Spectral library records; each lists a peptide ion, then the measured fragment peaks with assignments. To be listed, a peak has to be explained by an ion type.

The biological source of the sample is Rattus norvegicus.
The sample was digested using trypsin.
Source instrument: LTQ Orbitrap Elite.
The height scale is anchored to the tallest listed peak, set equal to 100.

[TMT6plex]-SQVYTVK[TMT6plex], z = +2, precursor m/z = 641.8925
230.170 = 100 whole tag
289.209 = 6 a1
317.202 = 22 b1
376.276 = 52 y1
417.266 = 6 a2
475.345 = 15 y2
516.336 = 11 a3
544.329 = 23 b3
576.391 = 22 y3
632.887 = 6 precursor-H2O^2
633.386 = 6 precursor-NH3^2
679.395 = 5 a4
707.391 = 16 b4
739.455 = 22 y4
808.438 = 19 b5
838.523 = 7 y5
889.491 = 5 b6-H2O
907.512 = 12 b6
966.584 = 7 y6
Confidence in the match: very strong, 99%